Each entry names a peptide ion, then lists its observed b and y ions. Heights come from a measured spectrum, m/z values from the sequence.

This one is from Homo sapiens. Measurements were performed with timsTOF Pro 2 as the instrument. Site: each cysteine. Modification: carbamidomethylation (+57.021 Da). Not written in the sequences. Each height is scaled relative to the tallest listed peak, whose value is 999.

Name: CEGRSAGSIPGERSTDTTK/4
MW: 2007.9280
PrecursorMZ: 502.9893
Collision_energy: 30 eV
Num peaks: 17
349.208 546 y3
359.650 487 b7 2+
403.167 541 b8 2+
497.744 336 y9 2+
546.270 999 y10 2+
602.812 474 y11 2+
646.328 445 y12 2+
652.315 294 y6
661.272 378 b6
674.839 441 y13 2+
710.357 248 y14 2+
718.294 302 b7
805.326 613 b8
918.410 185 b9
937.458 386 y8
994.480 256 y9
1091.533 264 y10

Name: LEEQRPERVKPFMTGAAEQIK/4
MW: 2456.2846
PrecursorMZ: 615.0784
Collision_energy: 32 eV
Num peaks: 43
243.134 150 b2
260.197 181 y2
294.671 100 y5 2+
328.672 85 b5 2+
330.190 53 y6 2+
358.701 90 y7 2+
372.177 80 b3
388.255 133 y3
409.224 143 y8 2+
474.745 57 y9 2+
500.235 105 b4
517.298 383 y4
519.770 8 b8 2+
548.279 167 y10 2+
569.304 43 b9 2+
588.335 519 y5
596.805 66 y11 2+
633.352 78 b10 2+
656.336 78 b5
659.372 509 y6
660.853 80 y12 2+
681.878 45 b11 2+
710.387 37 y13 2+
716.394 877 y7
753.389 60 b6
755.412 241 b12 2+
817.441 999 y8
820.932 440 b13 2+
871.456 90 b14 2+
882.432 127 b7
899.967 150 b15 2+
901.485 93 y16 2+
935.486 55 b16 2+
948.482 137 y9
971.004 103 b17 2+
979.536 128 y17 2+
1035.526 92 b18 2+
1043.565 73 y18 2+
1095.550 45 y10
1099.555 91 b19 2+
1137.601 42 b9
1172.608 29 y20 2+
1192.603 88 y11

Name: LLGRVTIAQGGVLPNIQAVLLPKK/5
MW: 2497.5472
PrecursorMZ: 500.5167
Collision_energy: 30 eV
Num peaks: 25
275.208 999 y2
372.261 744 y3
377.253 497 b7 2+
412.771 540 b8 2+
440.298 467 b4
485.345 510 y4
505.311 350 b10 2+
533.822 407 b11 2+
539.366 372 b5
562.364 579 y10 2+
583.356 441 b12 2+
598.429 108 y5
610.890 601 y11 2+
640.414 320 b6
688.425 523 b14 2+
697.497 342 y6
753.498 575 b7
768.534 476 y7
824.535 575 b8
896.593 316 y8
952.594 290 b9
1009.677 260 y9
1066.637 372 b11
1123.720 208 y10
1165.705 320 b12

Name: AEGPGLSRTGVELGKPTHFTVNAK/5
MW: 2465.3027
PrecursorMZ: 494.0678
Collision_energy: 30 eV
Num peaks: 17
332.193 570 y3
408.722 999 y7 2+
431.261 631 y4
507.772 821 y9 2+
532.309 429 y5
600.330 779 y11 2+
656.872 797 y12 2+
679.377 925 y6
721.394 705 y13 2+
816.436 478 y7
869.448 257 b9
917.484 515 y8
971.529 172 y18 2+
1014.537 962 y9
1025.537 607 b11
1142.632 613 y10
1324.686 386 b14

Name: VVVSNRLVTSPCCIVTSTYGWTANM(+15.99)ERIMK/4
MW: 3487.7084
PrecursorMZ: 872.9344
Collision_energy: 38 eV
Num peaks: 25
298.213 612 b3
384.740 999 b7 2+
484.798 947 b9 2+
655.389 599 b6
676.826 574 y11 2+
736.871 567 b13 2+
768.473 677 b7
793.413 664 b14 2+
808.882 335 y13 2+
823.416 683 y6
852.398 889 y14 2+
867.541 168 b8
893.471 567 b16 2+
902.921 664 y15 2+
952.456 574 y16 2+
968.589 412 b9
1008.497 342 y8
1008.998 690 y17 2+
1055.621 374 b10
1089.013 883 y18 2+
1097.553 954 b20 2+
1169.028 503 y19 2+
1217.555 696 y20 2+
1311.595 71 y22 2+
1312.704 387 b12

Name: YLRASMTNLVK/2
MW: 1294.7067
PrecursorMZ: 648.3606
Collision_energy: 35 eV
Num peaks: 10
246.181 77 y2
433.256 298 b3
591.325 174 b5
705.396 237 y6
722.365 208 b6
792.428 999 y7
823.413 65 b7
937.456 232 b8
1050.540 208 b9
1149.609 194 b10